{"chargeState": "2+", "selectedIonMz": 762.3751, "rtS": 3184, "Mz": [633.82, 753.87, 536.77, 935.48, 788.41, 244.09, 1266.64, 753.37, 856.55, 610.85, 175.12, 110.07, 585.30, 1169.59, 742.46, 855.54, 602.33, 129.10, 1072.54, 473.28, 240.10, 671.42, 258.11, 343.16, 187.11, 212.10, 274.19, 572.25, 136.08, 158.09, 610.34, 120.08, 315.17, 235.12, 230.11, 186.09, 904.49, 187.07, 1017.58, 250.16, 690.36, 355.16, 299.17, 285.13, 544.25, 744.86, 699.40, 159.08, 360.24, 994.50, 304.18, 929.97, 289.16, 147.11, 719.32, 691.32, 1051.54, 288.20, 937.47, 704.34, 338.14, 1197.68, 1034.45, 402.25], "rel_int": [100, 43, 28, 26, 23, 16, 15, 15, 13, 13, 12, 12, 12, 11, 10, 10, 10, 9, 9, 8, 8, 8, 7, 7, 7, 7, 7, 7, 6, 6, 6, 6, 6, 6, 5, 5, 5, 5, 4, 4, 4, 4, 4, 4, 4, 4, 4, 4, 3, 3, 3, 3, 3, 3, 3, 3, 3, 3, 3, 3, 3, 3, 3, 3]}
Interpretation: QEPPHFWEALGGR (prob. 99%)
Mods: none | Molecular formula: C70H98N20O19 | Calculated mass: 1522.7317 Da | Precursor error: +2.6 ppm | Observed mass: 1522.736 Da
Annotation:
mz,ion
110.07,imm(H)
120.08,imm(F)
158.09,y(1)-NH3
175.12,y(1)
230.11,a(2)
235.12,internal PH
240.10,b(2)-H2O
258.11,b(2)
285.13,internal HF
289.16,y(3)
299.17,internal ALGG
338.14,b(3)-NH3
355.16,b(3)
402.25,y(4)
473.28,y(5)
536.77,y(9) 2+
572.25,b(5)-NH3
585.30,y(10) 2+
602.33,y(6)
633.82,y(11) 2+
719.32,b(6)-NH3
753.37,precursor-H2O 2+
753.87,precursor-NH3 2+
788.41,y(7)
935.48,y(8)
1034.45,b(8)-NH3
1072.54,y(9)
1169.59,y(10)
1266.64,y(11)

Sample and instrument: Sampled organism(s): Homo sapiens. Fragmentation was carried out by HCD.